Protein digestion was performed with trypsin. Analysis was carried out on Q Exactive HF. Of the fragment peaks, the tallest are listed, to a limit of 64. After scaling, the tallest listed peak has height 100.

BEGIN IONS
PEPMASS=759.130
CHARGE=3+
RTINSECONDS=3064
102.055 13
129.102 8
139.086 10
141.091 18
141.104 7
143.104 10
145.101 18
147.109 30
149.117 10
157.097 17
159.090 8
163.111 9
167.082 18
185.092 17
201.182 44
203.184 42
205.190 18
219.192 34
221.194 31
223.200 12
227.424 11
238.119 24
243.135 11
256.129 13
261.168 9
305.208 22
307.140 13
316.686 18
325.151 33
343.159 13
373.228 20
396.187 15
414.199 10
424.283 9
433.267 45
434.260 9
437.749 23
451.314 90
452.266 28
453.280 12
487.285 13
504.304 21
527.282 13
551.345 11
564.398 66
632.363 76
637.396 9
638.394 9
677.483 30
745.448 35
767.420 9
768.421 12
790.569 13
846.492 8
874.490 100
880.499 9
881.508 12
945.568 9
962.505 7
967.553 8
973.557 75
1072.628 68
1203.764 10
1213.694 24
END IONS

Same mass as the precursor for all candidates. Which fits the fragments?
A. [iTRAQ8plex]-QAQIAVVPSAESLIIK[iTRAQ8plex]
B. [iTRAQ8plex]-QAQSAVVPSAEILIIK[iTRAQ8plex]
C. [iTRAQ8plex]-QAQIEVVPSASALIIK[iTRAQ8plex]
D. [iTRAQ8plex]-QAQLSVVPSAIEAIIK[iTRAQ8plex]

Chosen: C ([iTRAQ8plex]-QAQIEVVPSASALIIK[iTRAQ8plex]).

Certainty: 99%
Peak identities: y1 (451.31) | y2 (564.40) | y3 (677.48) | y4 (790.57) | y9 (1203.76) | b1 (433.27) | b2 (504.30) | b3 (632.36) | b4 (745.45) | b5 (874.49) | b6 (973.56) | b7 (1072.63) | b2-NH3 (487.29) | a5 (846.49) | a6 (945.57) | internal PS-CO (157.10) | internal PS-H2O (167.08) | internal PS (185.09) | internal PSA-H2O (238.12) | internal IE (243.14) | internal PSA (256.13) | internal PSAS (343.16) | internal PSASA (414.20) | internal PSASAL (527.28) | imm E (102.06)